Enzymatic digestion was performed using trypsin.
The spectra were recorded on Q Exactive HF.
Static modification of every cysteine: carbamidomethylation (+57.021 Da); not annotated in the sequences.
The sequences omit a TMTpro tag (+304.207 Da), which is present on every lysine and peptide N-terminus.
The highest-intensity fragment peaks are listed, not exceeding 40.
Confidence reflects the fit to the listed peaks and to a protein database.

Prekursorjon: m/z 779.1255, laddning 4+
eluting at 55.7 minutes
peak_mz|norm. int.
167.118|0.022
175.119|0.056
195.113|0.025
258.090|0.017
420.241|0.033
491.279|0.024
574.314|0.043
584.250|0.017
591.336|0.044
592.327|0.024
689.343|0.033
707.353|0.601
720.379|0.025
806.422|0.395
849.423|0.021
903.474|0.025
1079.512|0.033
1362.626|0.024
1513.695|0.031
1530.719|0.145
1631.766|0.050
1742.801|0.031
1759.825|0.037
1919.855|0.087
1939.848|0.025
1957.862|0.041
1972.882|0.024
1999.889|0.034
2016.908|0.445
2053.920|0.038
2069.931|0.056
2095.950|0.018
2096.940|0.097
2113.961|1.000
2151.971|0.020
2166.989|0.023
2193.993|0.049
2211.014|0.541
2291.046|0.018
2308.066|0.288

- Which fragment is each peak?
  y1+ at 175.119 | y4+ at 591.336 | y5+ at 720.379 | y6+ at 849.423 | y8+ at 1079.512 | y11+ at 1362.626 | y13+ at 1530.719 | y14+ at 1631.766 | y15+ at 1759.825 | y16+ at 1919.855 | y17+ at 2016.908 | y18+ at 2113.961 | y19+ at 2211.014 | y20+ at 2308.066 | b1+ at 420.241 | b2+ at 491.279 | b3+ at 592.327 | b4+ at 707.353 | b5+ at 806.422 | b6+ at 903.474 | y13-NH3+ at 1513.695 | y15-NH3+ at 1742.801 | y17-NH3+ at 1999.889 | y18-H2O+ at 2095.950 | y18-NH3+ at 2096.940 | y19-NH3+ at 2193.993 | y20-NH3+ at 2291.046 | b3-H2O+ at 574.314 | b4-H2O+ at 689.343 | int. PP-CO at 167.118 | int. PP at 195.113 | int. PC at 258.090 | int. PPCQT at 584.250

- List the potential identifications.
  DATDVPPPPCQTPAGPETEEEPYRR
How sure: 0.99

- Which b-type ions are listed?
  b1, b2, b3, b4, b5 and b6.

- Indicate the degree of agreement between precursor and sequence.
  -0.1 ppm, based on a calculated m/z of 779.1256.

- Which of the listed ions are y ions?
  y1, y4, y5, y6, y8, y11, y13, y14, y15, y16, y17, y18, y19 and y20.

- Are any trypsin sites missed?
  1; cleavage was missed after R24.